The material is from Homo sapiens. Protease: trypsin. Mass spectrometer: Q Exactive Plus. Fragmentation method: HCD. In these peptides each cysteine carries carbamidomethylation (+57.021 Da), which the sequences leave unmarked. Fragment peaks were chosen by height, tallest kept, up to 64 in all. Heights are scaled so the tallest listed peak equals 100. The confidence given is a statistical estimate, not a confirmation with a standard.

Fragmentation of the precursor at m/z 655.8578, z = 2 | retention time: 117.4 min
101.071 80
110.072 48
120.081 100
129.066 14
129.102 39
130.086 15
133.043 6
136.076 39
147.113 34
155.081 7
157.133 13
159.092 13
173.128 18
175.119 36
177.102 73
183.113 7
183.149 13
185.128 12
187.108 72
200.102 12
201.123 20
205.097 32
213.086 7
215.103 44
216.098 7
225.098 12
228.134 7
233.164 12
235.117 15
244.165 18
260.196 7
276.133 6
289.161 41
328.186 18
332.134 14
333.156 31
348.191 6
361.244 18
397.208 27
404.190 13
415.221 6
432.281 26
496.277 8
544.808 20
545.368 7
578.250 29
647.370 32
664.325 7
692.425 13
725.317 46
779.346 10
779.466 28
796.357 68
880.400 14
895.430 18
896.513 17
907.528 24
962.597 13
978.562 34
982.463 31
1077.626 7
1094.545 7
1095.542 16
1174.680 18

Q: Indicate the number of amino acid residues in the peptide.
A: 12 residues in total.

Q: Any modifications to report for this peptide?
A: No.

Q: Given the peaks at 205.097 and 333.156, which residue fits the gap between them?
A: For a gap of 128.059, the match is glutamine (Q), with residue mass 128.059.

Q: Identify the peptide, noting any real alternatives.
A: GFQAQSFIATLK
Estimated confidence: secure

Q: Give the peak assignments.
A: y1 at 147.113, y2 at 260.196, y3 at 361.244, y4 at 432.281, y5 at 545.368, y7 at 779.466, y8 at 907.528, y9 at 978.562, b2 at 205.097, b3 at 333.156, b4 at 404.190, y1-H2O at 129.102, y1-NH3 at 130.086, y10-H2O^2 at 544.808, a2 at 177.102, internal SFI at 348.191, imm(Q) at 101.071, imm(F) at 120.081

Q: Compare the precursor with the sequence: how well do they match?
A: The computed m/z is 655.8588; the error is therefore -1.5 ppm.

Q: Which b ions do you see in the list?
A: b2, b3 and b4.

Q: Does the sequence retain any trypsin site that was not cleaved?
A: None.